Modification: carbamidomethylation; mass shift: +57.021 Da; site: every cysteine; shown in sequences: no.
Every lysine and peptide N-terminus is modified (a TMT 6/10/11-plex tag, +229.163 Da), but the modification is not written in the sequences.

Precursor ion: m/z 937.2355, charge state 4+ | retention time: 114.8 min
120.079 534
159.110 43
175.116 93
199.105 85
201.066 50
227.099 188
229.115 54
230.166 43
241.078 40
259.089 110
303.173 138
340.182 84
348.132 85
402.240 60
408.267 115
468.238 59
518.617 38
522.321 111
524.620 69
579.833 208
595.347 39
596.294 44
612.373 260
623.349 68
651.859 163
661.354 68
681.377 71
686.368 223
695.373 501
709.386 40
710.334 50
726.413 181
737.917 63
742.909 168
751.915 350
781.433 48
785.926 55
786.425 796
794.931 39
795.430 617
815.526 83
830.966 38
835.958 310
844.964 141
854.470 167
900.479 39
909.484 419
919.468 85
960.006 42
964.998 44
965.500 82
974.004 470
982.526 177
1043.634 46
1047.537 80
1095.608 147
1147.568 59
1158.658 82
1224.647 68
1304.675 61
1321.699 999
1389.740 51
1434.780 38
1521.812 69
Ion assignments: 175.12 = y1+ +R; 303.17 = y2+ +Q; 402.24 = y3+ +V; 612.37 = y5+ +PL; 726.41 = y6+ +N; 854.47 = y7+ +Q; 982.53 = y8+ +Q; 1095.61 = y9+ +L; 1224.65 = y10+ +E; 1321.70 = y11+ +P; 661.35 = y11++; 1434.78 = y12+ +L; 1521.81 = y13+ +S; 815.53 = b3+ +KLD; 408.27 = b3++; 1043.63 = b5+ +LD; 522.32 = b5++; 1158.66 = b6+ +N[Deamidated]; 579.83 = b6++; 623.35 = b7++ +S; 651.86 = b8++ +G; 1389.74 = b9+ +S; 695.37 = b9++; 751.92 = b10++ +L; 795.43 = b11++ +S; 844.96 = b12++ +V; 909.48 = b13++ +E; 974.00 = b14++ +E; 1047.54 = b15++ +F; 595.35 = y5-NH3+; 709.39 = y6-NH3+; 965.50 = y8-NH3+; 1304.68 = y11-NH3+; 686.37 = b9-H2O++; 742.91 = b10-H2O++; 786.43 = b11-H2O++; 835.96 = b12-H2O++; 1147.57 = b17-H2O++; 199.11 = internal-PE-CO; 227.10 = internal-PE; 229.12 = internal-LD; 241.08 = internal-EE-H2O; 259.09 = internal-EE; 340.18 = internal-LPE; 468.24 = internal-PELQ; 596.29 = internal-PELQQ; 710.33 = internal-PELQQN; 120.08 = immonium F; 230.17 = cleaved tag
Best hit: KLDLDN[Deamidated]SGSLSVEEFMSLPELQQNPLVQR, 0.99
Molecular formula: C158[13C]8H271N39[15N]2O54S; Calculated mass: 3744.9650 Da; Error: -13.9 ppm; Share of listed intensity explained: 92%; Cleavages seen: 24 of 28; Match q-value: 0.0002

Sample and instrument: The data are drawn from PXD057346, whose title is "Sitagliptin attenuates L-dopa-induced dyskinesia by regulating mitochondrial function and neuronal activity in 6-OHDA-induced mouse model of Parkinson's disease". In terms of species, the sample is from Mus musculus. Sample details: run type: fraction series; material: striatum; mixed conditions: vehicle + L-dopa and sitagliptin + L-dopa; fraction: fraction 05. The proteins underwent trypsin digestion. MS/MS on Orbitrap Exploris 240, fragmentation by HCD.